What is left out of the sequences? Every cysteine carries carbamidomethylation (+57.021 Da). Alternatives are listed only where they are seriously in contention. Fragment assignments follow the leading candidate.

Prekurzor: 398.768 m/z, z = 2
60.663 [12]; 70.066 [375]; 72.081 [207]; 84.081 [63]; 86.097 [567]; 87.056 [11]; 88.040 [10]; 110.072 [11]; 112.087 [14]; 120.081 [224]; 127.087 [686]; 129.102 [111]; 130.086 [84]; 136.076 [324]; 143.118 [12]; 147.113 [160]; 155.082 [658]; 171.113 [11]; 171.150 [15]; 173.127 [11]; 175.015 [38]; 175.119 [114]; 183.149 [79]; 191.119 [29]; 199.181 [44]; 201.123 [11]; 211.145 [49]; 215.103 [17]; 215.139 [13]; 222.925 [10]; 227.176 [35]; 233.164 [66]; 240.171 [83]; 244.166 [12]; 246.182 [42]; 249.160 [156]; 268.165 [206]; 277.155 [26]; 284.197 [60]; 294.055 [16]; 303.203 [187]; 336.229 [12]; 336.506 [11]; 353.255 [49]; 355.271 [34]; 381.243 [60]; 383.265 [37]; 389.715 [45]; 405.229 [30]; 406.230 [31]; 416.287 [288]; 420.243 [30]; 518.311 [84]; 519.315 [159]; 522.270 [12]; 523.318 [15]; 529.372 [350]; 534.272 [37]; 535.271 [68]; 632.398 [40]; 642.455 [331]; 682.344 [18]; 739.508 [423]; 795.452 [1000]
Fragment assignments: y1 +K at 147.113, y2 +V at 246.182, y3 +G at 303.203, y4 +L at 416.287, y5 +L at 529.372, y6 +L at 642.455, y7 +P at 739.508, b2 +GP at 155.082, b3 +L at 268.165, y1-H2O at 129.102, y1-NH3 at 130.086, a2 at 127.087, a3 at 240.171, int(LG-CO) at 143.118, int(LG) at 171.113, int(PL-CO) at 183.149, int(LL-CO) at 199.181, int(PL) at 211.145, int(LL) at 227.176, int(LLG) at 284.197, int(LLGV) at 383.265, immonium P at 70.066, immonium V at 72.081, immonium K-NH3 at 84.081, immonium L/I at 86.097
Sequence: GPLLLGVK - near certain, 99%
Share of listed intensity explained: 64%
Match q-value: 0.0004

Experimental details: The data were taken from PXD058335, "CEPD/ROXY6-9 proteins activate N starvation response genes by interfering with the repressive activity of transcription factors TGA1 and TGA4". The sample analysed here came from Arabidopsis thaliana. Sample details: strain: Col-0; material: root; treatment: biotin 150 µM, 1 h; extract: streptavidin pull-down of biotinylated proteins. The sample was digested using trypsin. The spectra were recorded on Q Exactive HF. The peak lists were processed by MaxQuant, which moves fragments of known charge to their 1+ m/z.